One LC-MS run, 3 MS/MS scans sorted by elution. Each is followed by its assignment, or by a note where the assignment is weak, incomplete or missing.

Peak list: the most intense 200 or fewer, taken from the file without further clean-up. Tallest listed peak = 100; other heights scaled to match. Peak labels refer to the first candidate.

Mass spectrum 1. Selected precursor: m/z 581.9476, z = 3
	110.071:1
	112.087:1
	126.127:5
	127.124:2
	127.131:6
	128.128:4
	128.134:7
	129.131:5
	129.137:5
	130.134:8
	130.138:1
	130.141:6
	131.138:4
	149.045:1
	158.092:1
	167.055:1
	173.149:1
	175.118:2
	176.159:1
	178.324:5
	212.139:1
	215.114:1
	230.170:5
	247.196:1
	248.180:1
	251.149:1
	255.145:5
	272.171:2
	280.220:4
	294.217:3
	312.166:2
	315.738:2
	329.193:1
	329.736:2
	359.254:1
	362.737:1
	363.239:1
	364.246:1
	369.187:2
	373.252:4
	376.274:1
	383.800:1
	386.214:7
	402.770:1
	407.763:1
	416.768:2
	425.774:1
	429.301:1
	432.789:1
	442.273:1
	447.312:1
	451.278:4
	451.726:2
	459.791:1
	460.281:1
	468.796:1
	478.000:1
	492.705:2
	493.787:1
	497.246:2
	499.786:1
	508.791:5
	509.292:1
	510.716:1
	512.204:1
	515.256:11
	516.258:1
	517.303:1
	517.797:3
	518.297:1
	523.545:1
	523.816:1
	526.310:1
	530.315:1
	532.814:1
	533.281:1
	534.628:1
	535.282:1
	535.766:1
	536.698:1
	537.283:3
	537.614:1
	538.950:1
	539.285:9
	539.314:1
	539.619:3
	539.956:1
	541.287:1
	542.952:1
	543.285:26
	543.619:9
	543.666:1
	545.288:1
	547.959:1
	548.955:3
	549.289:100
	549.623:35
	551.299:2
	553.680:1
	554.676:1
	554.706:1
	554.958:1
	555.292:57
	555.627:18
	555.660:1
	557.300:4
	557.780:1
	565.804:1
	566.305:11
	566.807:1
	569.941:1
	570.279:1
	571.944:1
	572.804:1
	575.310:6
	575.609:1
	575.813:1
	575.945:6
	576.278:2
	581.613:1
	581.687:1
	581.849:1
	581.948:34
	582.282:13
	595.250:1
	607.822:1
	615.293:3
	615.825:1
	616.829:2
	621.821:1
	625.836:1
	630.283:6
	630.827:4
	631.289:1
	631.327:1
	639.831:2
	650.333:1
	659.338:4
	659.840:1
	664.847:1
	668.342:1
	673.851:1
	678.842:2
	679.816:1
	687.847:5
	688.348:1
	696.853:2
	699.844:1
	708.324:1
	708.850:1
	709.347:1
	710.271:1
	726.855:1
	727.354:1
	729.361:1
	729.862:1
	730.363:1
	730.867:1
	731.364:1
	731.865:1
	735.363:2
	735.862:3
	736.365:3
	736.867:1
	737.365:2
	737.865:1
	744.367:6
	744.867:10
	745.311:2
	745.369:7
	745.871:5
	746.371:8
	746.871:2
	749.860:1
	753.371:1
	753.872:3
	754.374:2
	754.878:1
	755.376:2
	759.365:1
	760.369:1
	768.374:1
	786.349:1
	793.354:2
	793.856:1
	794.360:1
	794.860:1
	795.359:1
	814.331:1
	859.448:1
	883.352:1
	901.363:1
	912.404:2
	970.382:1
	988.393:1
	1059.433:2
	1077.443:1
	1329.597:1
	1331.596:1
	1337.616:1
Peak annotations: R-NH3 immonium (112.087) | reporter (126.127) | reporter (127.124) | reporter (127.131) | reporter (128.128) | reporter (128.134) | reporter (129.131) | reporter (129.137) | reporter (130.134) | reporter (130.138) | reporter (130.141) | reporter (131.138) | y1-NH3 (158.092) | y1 (175.118) | tag ion (230.170) | y2-NH3 (255.145) | y2 (272.171) | b1 2+ (294.217) | y3-NH3 (312.166) | y3 (329.193) | b2 2+ (329.736) | b3-H2O 2+ (364.246) | y4-NH3 (369.187) | b3 2+ (373.252) | y4 (386.214) | b4-H2O 2+ (407.763) | b4 2+ (416.768) | b5-H3PO4 2+ (451.278) | y5-H2O (497.246) | b6-H3PO4 2+ (508.791) | b6-H3PO4 2+ iso1 (509.292) | y5 (515.256) | y5 iso1 (516.258) | precursor-H3PO4 3+ (549.289) | precursor-H3PO4 3+ iso1 (549.623) | b6 2+ (557.780) | b7-H3PO4 2+ (566.305) | b7-H3PO4 2+ iso1 (566.807) | precursor-H2O 3+ (575.945) | precursor-H2O 3+ iso1 (576.278) | precursor 3+ (581.948) | precursor 3+ iso1 (582.282) | b7 2+ (615.293) | y6 (630.283) | b8-H3PO4 2+ (630.827) | y6 iso1 (631.289) | b8-H3PO4 2+ iso1 (631.327) | b9-H3PO4 2+ (659.338) | b9-H3PO4 2+ iso1 (659.840) | b8 2+ (679.816) | b10-H3PO4 2+ (687.847) | b10-H3PO4 2+ iso1 (688.348) | b9 2+ (708.324) | y7 (745.311) | y8-H3PO4 (814.331) | y9-H3PO4 (901.363) | y10-H3PO4 (988.393) | y11-H3PO4 (1059.433)
Suggested sequence: [TMT6plex]-K[TMT6plex]ASSS[Phospho]DDEGGPR
Assignment confidence: probable
Modifications: a TMT 6/10/11-plex tag on the N-terminus, a TMT 6/10/11-plex tag on K1 and phosphorylation on S5
Organism: Mus musculus

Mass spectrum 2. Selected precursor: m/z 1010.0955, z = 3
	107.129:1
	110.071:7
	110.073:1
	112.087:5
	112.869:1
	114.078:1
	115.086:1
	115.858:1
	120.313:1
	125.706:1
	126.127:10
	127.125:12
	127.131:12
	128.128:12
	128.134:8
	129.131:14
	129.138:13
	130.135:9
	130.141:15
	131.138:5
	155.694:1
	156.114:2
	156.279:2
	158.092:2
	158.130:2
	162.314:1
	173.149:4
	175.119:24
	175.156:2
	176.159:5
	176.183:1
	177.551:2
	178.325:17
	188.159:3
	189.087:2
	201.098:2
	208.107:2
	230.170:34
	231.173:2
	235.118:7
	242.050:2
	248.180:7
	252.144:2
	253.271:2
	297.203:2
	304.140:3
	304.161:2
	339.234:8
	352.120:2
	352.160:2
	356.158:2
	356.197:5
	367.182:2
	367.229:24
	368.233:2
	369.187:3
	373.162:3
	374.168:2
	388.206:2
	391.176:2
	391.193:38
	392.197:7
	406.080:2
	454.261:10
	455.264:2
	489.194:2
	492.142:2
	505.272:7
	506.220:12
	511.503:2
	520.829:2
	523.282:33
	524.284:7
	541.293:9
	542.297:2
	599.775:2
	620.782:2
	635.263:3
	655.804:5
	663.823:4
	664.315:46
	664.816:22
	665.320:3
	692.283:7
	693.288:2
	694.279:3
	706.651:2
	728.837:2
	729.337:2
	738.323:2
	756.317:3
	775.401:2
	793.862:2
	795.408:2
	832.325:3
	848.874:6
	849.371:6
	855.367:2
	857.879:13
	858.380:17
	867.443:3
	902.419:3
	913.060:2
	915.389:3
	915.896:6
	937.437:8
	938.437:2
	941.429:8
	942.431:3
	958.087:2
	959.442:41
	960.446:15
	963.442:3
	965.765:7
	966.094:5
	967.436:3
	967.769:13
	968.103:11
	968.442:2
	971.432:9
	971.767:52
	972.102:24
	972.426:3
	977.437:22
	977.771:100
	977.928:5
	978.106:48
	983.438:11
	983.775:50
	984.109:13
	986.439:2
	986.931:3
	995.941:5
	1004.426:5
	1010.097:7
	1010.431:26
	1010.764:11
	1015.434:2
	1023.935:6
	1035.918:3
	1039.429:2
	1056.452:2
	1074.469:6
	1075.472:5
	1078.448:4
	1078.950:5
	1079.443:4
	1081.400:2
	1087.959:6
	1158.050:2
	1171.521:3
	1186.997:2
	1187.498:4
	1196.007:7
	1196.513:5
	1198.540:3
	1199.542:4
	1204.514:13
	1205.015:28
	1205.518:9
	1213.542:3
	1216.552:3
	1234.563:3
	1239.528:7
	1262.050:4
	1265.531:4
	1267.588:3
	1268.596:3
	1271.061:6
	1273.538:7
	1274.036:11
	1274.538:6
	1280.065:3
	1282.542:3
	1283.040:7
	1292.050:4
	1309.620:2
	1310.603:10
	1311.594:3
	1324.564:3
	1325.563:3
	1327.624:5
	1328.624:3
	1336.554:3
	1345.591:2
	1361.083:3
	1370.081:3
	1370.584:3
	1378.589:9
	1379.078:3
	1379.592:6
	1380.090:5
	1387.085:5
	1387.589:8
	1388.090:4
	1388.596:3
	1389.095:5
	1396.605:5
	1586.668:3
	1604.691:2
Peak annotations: H immonium (110.071) | R-NH3 immonium (112.087) | reporter (126.127) | reporter (127.125) | reporter (127.131) | reporter (128.128) | reporter (128.134) | reporter (129.131) | reporter (129.138) | reporter (130.135) | reporter (130.141) | reporter (131.138) | y1-NH3 (158.092) | y1 (175.119) | tag ion (230.170) | tag ion iso1 (231.173) | int PH (235.118) | y2 (304.161) | a1 (339.234) | b1 (367.229) | b1 iso1 (368.233) | int PRD (369.187) | b5 2+ (388.206) | y3 (391.193) | y3 iso1 (392.197) | b2 (454.261) | b2 iso1 (455.264) | y4-NH3 (489.194) | y4 (506.220) | b3-H2O (523.282) | b3-H2O iso1 (524.284) | b3 (541.293) | b3 iso1 (542.297) | y5 (635.263) | y12-NH3 2+ (655.804) | y12 2+ (664.315) | y12 2+ iso1 (664.816) | y12 2+ iso2 (665.320) | y6 (692.283) | y6 iso1 (693.288) | y13 2+ (728.837) | y13 2+ iso1 (729.337) | b5 (775.401) | y15-H2O 2+ (848.874) | y15-NH3 2+ (849.371) | y15 2+ (857.879) | y15 2+ iso1 (858.380) | y8 (902.419) | y16 2+ (915.389) | y16 2+ iso1 (915.896) | y9-H2O (941.429) | y9-H2O iso1 (942.431) | y9 (959.442) | y9 iso1 (960.446) | precursor-H3PO4 3+ (977.437) | b15-H3PO4 2+ (986.439) | precursor-NH3 3+ (1004.426) | precursor 3+ (1010.097) | y10-H2O (1056.452) | y10 (1074.469) | y10 iso1 (1075.472) | y19-H3PO4 2+ (1078.448) | y19-H3PO4 2+ iso1 (1078.950) | y19-H3PO4 2+ iso2 (1079.443) | y11-NH3 (1213.542) | b9-H3PO4 (1216.552) | y23-H3PO4 2+ (1282.542) | y23-H3PO4 2+ iso1 (1283.040) | y12-H2O (1309.620) | y12-NH3 (1310.603) | y12 (1327.624) | y12 iso1 (1328.624) | b10-H3PO4 (1345.591) | b23-H3PO4 2+ (1378.589)
Suggested sequence: [TMT6plex]-HSSPHQS[Phospho]EDEEEPRDGPLGEDSER
Assignment confidence: favoured
Not ruled out: [TMT6plex]-HSS[Phospho]PHQSEDEEEPRDGPLGEDSER (outside chance)
Too few site-determining ions to place the modification firmly.
Organism: Mus musculus

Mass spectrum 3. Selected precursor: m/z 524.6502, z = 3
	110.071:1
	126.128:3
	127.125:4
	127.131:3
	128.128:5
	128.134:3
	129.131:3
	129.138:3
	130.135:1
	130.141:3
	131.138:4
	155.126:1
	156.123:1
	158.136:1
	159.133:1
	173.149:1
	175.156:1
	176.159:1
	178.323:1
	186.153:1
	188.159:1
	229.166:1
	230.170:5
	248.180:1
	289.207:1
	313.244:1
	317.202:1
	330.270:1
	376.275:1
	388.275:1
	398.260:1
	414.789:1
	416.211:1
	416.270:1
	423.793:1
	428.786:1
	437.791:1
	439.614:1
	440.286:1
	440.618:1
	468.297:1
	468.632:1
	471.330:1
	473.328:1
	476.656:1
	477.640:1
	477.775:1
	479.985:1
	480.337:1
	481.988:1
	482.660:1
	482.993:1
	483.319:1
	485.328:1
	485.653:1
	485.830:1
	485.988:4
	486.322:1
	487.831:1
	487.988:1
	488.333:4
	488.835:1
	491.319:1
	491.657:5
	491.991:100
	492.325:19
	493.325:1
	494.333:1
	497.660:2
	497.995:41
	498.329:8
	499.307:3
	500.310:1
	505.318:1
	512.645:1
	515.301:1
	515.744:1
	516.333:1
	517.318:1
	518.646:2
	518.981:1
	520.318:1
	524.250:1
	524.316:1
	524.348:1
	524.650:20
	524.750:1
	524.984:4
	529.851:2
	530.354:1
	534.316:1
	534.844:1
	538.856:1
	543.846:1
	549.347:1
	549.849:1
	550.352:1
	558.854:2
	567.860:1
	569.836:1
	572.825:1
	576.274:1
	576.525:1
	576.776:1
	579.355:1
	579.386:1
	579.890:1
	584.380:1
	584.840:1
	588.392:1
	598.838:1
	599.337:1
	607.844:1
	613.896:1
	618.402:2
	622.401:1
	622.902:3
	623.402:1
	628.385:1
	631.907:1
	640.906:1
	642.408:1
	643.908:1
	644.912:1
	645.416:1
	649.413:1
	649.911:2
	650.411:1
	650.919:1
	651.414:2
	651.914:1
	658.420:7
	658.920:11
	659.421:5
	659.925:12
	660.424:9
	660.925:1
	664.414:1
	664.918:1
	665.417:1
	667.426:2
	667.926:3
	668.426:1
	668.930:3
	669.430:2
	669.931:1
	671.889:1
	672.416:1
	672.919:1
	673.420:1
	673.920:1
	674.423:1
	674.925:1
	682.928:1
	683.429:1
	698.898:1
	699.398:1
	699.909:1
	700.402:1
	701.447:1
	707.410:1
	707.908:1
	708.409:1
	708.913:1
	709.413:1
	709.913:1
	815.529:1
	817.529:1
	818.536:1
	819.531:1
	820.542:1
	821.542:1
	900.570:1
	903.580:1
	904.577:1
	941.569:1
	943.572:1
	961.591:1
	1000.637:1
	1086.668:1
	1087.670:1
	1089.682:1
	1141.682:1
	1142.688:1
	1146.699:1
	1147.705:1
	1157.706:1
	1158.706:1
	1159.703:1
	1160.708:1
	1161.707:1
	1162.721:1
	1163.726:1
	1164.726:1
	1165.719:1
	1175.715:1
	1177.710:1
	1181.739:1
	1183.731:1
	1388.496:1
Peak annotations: reporter (126.128) | reporter (127.125) | reporter (127.131) | reporter (128.128) | reporter (128.134) | reporter (129.131) | reporter (129.138) | reporter (130.135) | reporter (130.141) | reporter (131.138) | tag ion (230.170) | a1 (289.207) | b1 (317.202) | y1 (376.275) | a2 (388.275) | b2-H2O (398.260) | b2 (416.270) | b4-H3PO4 2+ (428.786) | b4 2+ (477.775) | b5-H3PO4 2+ (485.328) | b5-H3PO4 2+ iso1 (485.830) | y4 2+ (488.333) | y4 2+ iso1 (488.835) | precursor-H3PO4 3+ (491.991) | precursor-H3PO4 3+ iso1 (492.325) | b3-H3PO4 (499.307) | b3-H3PO4 iso1 (500.310) | y2 (505.318) | precursor-H2O 3+ (518.646) | precursor-H2O 3+ iso1 (518.981) | precursor 3+ (524.650) | precursor 3+ iso1 (524.984) | y5-H3PO4 2+ (529.851) | y5-H3PO4 2+ iso1 (530.354) | b5 2+ (534.316) | b6-H3PO4 2+ (549.849) | b6-H3PO4 2+ iso1 (550.352) | y5-H2O 2+ (569.836) | y6-H3PO4 2+ (579.386) | y6-H3PO4 2+ iso1 (579.890) | b6 2+ (598.838) | b6 2+ iso1 (599.337) | y3 (618.402)
Suggested sequence: [TMT6plex]-SVT[Phospho]K[TMT6plex]LEK[TMT6plex]
Assignment confidence: secure
Modifications: a TMT 6/10/11-plex tag on the N-terminus, phosphorylation on T3, a TMT 6/10/11-plex tag on K4 and a TMT 6/10/11-plex tag on K7
Organism: Mus musculus

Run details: The origin of the sample is Mus musculus. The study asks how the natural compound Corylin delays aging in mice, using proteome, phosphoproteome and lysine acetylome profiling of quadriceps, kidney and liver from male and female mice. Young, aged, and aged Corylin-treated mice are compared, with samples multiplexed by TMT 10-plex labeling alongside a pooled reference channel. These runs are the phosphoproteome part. Sample conditions: strain: C57BL/6J; material: quadriceps muscle; extract: TiO2 phosphopeptide enrichment (acetyl-lysine flow-through); sex: female; mixed groups: young, aged, aged + Corylin, pooled reference. Proteins were cut into peptides with trypsin. What were the spectra measured on? Orbitrap Fusion Lumos.